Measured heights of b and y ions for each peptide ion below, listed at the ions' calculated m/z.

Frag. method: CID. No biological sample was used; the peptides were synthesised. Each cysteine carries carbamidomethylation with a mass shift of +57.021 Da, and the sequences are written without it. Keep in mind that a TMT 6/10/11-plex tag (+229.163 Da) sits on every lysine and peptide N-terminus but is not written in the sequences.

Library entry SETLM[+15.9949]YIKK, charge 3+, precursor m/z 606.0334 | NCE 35
188.6415  2 = y_1²⁺
317.2022  7 = b_1
367.2704  19 = y_2²⁺
376.2757  30 = y_1
423.8125  25 = y_3²⁺
446.2448  28 = b_2
505.3441  37 = y_4²⁺
547.2925  36 = b_3
578.8619  100 = y_5²⁺
635.4039  5 = y_6²⁺
660.3766  22 = b_4
685.9277  29 = y_7²⁺
720.9123  41 = b_8²⁺
733.5336  25 = y_2
750.4490  14 = y_8²⁺
807.4120  13 = b_5
846.6177  8 = y_3
970.4753  7 = b_6
1009.6810  5 = y_4
1083.5593  2 = b_7

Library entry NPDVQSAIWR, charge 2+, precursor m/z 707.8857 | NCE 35
316.6794  14 = y_5²⁺
344.2131  56 = b_1
361.1983  3 = y_2
430.2429  2 = y_7²⁺
441.2659  5 = b_2
474.2823  2 = y_3
536.2827  1 = y_9²⁺
545.3195  4 = y_4
556.2928  85 = b_3
632.3515  6 = y_5
655.3613  11 = b_4
760.4100  8 = y_6
783.4199  8 = b_5
859.4785  100 = y_7
870.4518  6 = b_6
941.4890  20 = b_7
974.5054  5 = y_8
1054.5730  33 = b_8
1071.5582  98 = y_9
1240.6523  9 = b_9

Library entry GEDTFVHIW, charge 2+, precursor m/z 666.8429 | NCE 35
318.1812  2 = y_2
455.2401  4 = y_3
508.2560  100 = b_7²⁺
531.2612  5 = b_3
564.7980  50 = b_8²⁺
779.3773  4 = b_5
802.4246  3 = y_6
878.4457  27 = b_6
1015.5046  6 = b_7

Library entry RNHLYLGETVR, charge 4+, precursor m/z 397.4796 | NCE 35
175.1190  8 = y_1
188.1212  6 = y_3²⁺
250.6608  1 = b_2²⁺
252.6425  2 = y_4²⁺
274.1874  9 = y_2
281.1532  7 = y_5²⁺
305.1784  21 = b_5³⁺
319.1902  2 = b_3²⁺
337.6952  5 = y_6²⁺
342.8730  47 = b_6³⁺
361.8802  66 = b_7³⁺
375.2350  50 = y_3
386.2713  3 = b_1
404.8944  58 = b_8³⁺
419.2269  1 = y_7²⁺
438.5770  15 = b_9³⁺
457.2639  100 = b_5²⁺
471.5998  1 = b_10³⁺
475.7689  1 = y_8²⁺
500.3142  2 = b_2
504.2776  12 = y_4
513.8060  76 = b_6²⁺
542.3167  43 = b_7²⁺
544.2984  13 = y_9²⁺
561.2991  17 = y_5
606.8380  19 = b_8²⁺
657.3618  2 = b_9²⁺
674.3832  1 = y_6

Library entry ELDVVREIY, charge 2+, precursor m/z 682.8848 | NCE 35
295.1652  1 = y_2
359.2128  14 = b_1
471.2845  26 = b_6²⁺
472.2969  7 = b_2
535.8058  56 = b_7²⁺
580.3090  5 = y_4
587.3238  100 = b_3
592.3478  38 = b_8²⁺
686.3922  11 = b_4
778.4457  86 = y_6
785.4606  15 = b_5
893.4727  9 = y_7
941.5618  1 = b_6
1006.5568  15 = y_8
1070.6044  1 = b_7

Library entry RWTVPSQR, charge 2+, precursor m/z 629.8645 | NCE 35
303.1775  4 = y_2
344.1928  51 = y_6²⁺
386.2713  54 = b_1
390.2096  1 = y_3
435.2634  6 = b_5²⁺
478.7794  6 = b_6²⁺
487.2623  47 = y_4
542.8087  41 = b_7²⁺
572.3506  9 = b_2
586.3307  19 = y_5
673.3983  7 = b_3
687.3784  20 = y_6
772.4667  39 = b_4
873.4577  100 = y_7
956.5515  7 = b_6
1084.6101  49 = b_7

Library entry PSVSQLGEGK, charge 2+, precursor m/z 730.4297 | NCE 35
376.2757  22 = y_1
414.2550  36 = b_2
433.2972  90 = y_2
513.3234  43 = b_3
562.3398  20 = y_3
600.3555  34 = b_4
619.3613  99 = y_4
841.4981  64 = b_6
860.5039  18 = y_6
898.5195  21 = b_7
947.5359  100 = y_7
1027.5621  75 = b_8
1046.6044  23 = y_8
1084.5836  15 = b_9
1133.6364  16 = y_9

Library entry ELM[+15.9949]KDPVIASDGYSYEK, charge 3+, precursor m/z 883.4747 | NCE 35
359.2128  12 = b_1
376.2757  22 = y_1
459.7422  3 = y_5²⁺
472.2969  5 = b_2
488.7987  1 = b_4²⁺
505.3183  15 = y_2
545.7664  7 = y_7²⁺
546.3122  100 = b_5²⁺
589.2823  4 = y_8²⁺
594.8386  3 = b_6²⁺
619.3323  3 = b_3
624.8009  1 = y_9²⁺
644.3728  19 = b_7²⁺
681.3430  7 = y_10²⁺
700.9148  19 = b_8²⁺
730.8771  5 = y_11²⁺
736.4333  15 = b_9²⁺
755.4137  23 = y_4
779.4036  4 = y_12²⁺
836.9170  5 = y_13²⁺
837.4628  55 = b_11²⁺
865.9736  26 = b_12²⁺
918.4770  8 = y_5
947.5052  15 = b_13²⁺
975.4985  41 = y_6
976.5901  19 = b_4
991.0212  5 = b_14²⁺
1015.5460  3 = y_14²⁺
1072.5530  8 = b_15²⁺
1089.0637  4 = y_15²⁺
1090.5254  9 = y_7
1091.6171  11 = b_5
1137.0742  8 = b_16²⁺
1145.6057  9 = y_16²⁺
1177.5575  16 = y_8
1248.5946  20 = y_9
1287.7383  3 = b_7
1361.6786  8 = y_10
1400.8224  1 = b_8
1557.7998  41 = y_12
1558.8915  41 = b_10

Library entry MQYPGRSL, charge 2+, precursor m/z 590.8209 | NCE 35
219.1339  4 = y_2
361.2107  17 = b_1
375.2350  1 = y_3
432.2565  2 = y_4
481.7576  100 = b_6²⁺
489.2693  34 = b_2
525.2736  29 = b_7²⁺
529.3093  32 = y_5
652.3326  71 = b_3
692.3726  19 = y_6
749.3854  2 = b_4
806.4068  14 = b_5
820.4312  25 = y_7

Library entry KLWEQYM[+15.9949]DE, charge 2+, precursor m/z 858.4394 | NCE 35
508.3207  20 = b_4²⁺
572.3500  33 = b_5²⁺
573.1861  20 = y_4
587.4281  20 = b_1
653.8817  67 = b_6²⁺
700.5121  13 = b_2
727.3994  20 = b_7²⁺
784.9128  100 = b_8²⁺
886.5915  13 = b_3
1015.6341  27 = b_4
1016.3666  13 = y_7
1143.6926  20 = b_5
1306.7560  7 = b_6

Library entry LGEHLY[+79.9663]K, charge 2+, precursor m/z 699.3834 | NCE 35
343.2543  30 = b_1
376.2757  57 = y_1
400.2757  34 = b_2
435.2278  8 = y_4²⁺
499.7491  1 = y_5²⁺
511.7491  7 = b_6²⁺
528.2598  28 = y_6²⁺
529.3184  93 = b_3
619.3054  56 = y_2
666.3773  86 = b_4
732.3895  43 = y_3
779.4613  23 = b_5
869.4484  100 = y_4
998.4910  3 = y_5
1022.4910  33 = b_6
1055.5125  35 = y_6

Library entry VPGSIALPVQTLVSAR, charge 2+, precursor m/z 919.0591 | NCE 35
329.2386  28 = b_1
426.2914  3 = b_2
570.3448  4 = b_4
646.3882  3 = y_6
683.4290  5 = b_5
754.4661  15 = b_6
774.4468  2 = y_7
867.5501  20 = b_7
873.5153  1 = y_8
970.5680  49 = y_9
1063.6713  2 = b_9
1083.6521  12 = y_10
1154.6892  17 = y_11
1191.7299  1 = b_10
1267.7732  4 = y_12
1354.8053  2 = y_13
1411.8268  2 = y_14
1508.8795  100 = y_15

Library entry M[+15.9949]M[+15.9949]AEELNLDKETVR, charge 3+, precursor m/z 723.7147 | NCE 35
431.2714  100 = y_5²⁺
658.8904  50 = y_9²⁺
897.9545  17 = b_11²⁺
966.4474  17 = b_6
976.5625  33 = y_6
998.0126  17 = b_13²⁺

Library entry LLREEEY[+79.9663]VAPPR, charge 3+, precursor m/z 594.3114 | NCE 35
175.1190  5 = y_1
185.1159  1 = y_3²⁺
272.1717  6 = y_2
306.7234  14 = b_3²⁺
343.2543  7 = b_1
369.2245  50 = y_3
371.2447  22 = b_4²⁺
435.7660  76 = b_5²⁺
440.2616  23 = y_4
456.3383  12 = b_2
500.2873  52 = b_6²⁺
539.3300  20 = y_5
585.2474  17 = y_9²⁺
621.8021  73 = b_7²⁺
663.2979  5 = y_10²⁺
671.3363  76 = b_8²⁺
706.8549  100 = b_9²⁺
719.8400  8 = y_11²⁺
741.4821  1 = b_4
755.3812  7 = b_10²⁺
782.3597  20 = y_6
803.9076  12 = b_11²⁺
870.5247  2 = b_5
911.4023  20 = y_7
999.5672  1 = b_6
1242.5969  1 = b_7
1341.6653  1 = b_8
1412.7024  2 = b_9